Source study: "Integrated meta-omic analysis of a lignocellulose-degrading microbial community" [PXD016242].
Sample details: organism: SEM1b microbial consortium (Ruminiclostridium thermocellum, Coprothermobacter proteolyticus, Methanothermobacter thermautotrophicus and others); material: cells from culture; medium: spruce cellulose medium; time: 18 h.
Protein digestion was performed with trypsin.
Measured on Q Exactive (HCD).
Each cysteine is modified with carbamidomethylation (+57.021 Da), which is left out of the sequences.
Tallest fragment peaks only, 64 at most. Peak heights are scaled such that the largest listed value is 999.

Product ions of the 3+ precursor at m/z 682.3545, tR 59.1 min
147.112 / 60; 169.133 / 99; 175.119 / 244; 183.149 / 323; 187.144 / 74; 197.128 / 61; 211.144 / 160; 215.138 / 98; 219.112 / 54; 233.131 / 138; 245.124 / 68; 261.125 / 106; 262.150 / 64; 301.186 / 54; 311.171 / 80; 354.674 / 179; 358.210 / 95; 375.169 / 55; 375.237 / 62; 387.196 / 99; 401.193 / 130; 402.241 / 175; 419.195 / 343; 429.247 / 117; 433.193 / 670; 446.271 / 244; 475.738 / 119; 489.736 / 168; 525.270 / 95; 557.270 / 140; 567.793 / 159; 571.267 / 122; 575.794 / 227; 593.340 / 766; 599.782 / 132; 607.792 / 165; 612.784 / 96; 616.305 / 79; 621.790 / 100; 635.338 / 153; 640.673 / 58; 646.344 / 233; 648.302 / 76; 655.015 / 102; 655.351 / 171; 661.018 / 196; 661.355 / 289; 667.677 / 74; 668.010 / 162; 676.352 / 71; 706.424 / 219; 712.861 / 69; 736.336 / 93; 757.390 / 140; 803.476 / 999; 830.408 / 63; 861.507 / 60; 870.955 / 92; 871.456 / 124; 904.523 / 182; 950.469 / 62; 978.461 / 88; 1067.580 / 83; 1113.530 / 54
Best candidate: no peptide assigned
Precursor neutral mass: 2044.042 Da